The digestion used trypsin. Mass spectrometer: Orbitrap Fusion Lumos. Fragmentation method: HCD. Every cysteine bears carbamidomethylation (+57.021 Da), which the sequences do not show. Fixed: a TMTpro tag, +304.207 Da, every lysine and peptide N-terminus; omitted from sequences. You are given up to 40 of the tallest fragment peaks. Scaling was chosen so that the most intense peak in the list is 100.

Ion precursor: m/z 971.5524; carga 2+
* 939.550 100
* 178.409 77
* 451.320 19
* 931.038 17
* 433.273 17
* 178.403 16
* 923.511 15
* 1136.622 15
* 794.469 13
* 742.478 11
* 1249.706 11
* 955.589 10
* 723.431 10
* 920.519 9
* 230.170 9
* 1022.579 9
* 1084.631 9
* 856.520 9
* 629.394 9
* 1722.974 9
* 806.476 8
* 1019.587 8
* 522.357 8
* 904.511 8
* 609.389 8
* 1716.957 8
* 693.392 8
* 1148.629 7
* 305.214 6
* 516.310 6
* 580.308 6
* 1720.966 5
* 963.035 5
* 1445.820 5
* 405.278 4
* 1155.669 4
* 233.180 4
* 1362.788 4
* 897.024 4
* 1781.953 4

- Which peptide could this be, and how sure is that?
  #1 QM(+15.99)LLNVEANSAK, very high, 99%

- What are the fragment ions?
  {"305.214": "tag ion", "405.278": "a(1)", "433.273": "b(1)", "451.320": "y(1)", "516.310": "b(2)-64", "522.357": "y(2)", "580.308": "b(2)", "609.389": "y(3)", "629.394": "b(3)-64", "693.392": "b(3)", "723.431": "y(4)", "742.478": "b(4)-64", "794.469": "y(5)", "806.476": "b(4)", "856.520": "b(5)-64", "920.519": "b(5)", "923.511": "y(6)", "939.550": "precursor-64^2+", "955.589": "b(6)-64", "963.035": "precursor-17^2+", "1019.587": "b(6)", "1022.579": "y(7)", "1084.631": "b(7)-64", "1136.622": "y(8)", "1148.629": "b(7)", "1155.669": "b(8)-64", "1249.706": "y(9)", "1362.788": "y(10)", "1445.820": "y(11)-64"}

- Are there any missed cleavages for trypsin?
  It has none.

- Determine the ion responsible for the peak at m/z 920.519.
  The signal at m/z 920.519 corresponds to b(5), namely the first 5 residues (QMLLN), charge 1+.